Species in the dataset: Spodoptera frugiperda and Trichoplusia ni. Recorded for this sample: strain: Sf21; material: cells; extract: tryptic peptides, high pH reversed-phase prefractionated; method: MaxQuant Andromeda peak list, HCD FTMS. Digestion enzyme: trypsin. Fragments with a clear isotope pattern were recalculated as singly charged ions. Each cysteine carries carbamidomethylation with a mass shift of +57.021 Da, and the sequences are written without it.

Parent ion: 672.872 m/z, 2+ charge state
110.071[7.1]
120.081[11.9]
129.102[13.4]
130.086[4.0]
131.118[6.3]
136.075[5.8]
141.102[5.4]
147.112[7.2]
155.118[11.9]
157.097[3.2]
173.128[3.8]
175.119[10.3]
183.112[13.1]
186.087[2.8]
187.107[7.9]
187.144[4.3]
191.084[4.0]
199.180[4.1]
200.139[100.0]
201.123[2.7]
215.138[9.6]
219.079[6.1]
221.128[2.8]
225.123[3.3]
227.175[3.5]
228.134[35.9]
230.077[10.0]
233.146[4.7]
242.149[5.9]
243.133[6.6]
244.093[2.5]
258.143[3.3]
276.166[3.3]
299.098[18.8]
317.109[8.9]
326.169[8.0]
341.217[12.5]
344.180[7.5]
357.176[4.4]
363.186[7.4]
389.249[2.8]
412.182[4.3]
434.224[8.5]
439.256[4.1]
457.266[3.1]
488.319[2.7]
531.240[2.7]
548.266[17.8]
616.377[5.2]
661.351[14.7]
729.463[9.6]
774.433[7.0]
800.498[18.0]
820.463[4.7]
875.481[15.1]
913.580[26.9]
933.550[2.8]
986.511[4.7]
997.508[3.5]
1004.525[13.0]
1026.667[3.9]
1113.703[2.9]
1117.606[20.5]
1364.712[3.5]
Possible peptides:
  NILETLINASEK: 0.99
Mods: none
Chemical formula: C58H101N15O21
Theoretical neutral mass: 1343.7296 Da
Matched intensity: 57%
Fragment ions:
129.102 → y1-H2O
130.086 → y1-NH3
147.112 → y1
186.087 → int(NA)
187.144 → int(TL-CO)
199.180 → int(IL-CO)
200.139 → a2
215.138 → int(TL)
225.123 → int(LE-H2O)
227.175 → int(IL)
228.134 → b2
243.133 → int(LE)
258.143 → y2-H2O
326.169 → int(LET-H2O)
341.217 → b3
344.180 → int(LET)
363.186 → y3
434.224 → y4
457.266 → int(ILET)
531.240 → y5-NH3
548.266 → y5
661.351 → y6
774.433 → y7
875.481 → y8
986.511 → y9-H2O
1004.525 → y9
1117.606 → y10